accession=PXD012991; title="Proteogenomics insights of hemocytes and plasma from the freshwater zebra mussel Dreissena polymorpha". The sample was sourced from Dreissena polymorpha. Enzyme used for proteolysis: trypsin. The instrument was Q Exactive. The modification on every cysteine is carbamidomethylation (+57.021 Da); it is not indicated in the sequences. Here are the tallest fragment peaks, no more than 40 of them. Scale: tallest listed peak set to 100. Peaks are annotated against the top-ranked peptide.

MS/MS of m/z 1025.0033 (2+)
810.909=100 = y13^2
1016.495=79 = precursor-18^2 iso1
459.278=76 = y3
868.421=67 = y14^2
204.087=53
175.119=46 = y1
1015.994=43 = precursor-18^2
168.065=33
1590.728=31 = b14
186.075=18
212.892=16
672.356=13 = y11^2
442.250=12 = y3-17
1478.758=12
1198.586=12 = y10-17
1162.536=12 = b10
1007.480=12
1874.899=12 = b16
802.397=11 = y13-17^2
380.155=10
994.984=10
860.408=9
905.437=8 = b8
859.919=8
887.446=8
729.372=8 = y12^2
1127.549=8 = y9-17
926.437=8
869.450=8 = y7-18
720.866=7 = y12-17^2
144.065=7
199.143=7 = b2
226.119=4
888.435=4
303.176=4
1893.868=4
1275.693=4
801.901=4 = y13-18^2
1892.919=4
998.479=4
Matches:
1. VVDDYNKAQEEIADQRR, probability 0.99
Mods: none
Chemical formula: C85H137N27O32
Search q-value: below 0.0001
Observed mass: 2047.992 Da
Order taken from the database: K7-A8, Q9-E10, E11-D14, Q15-R16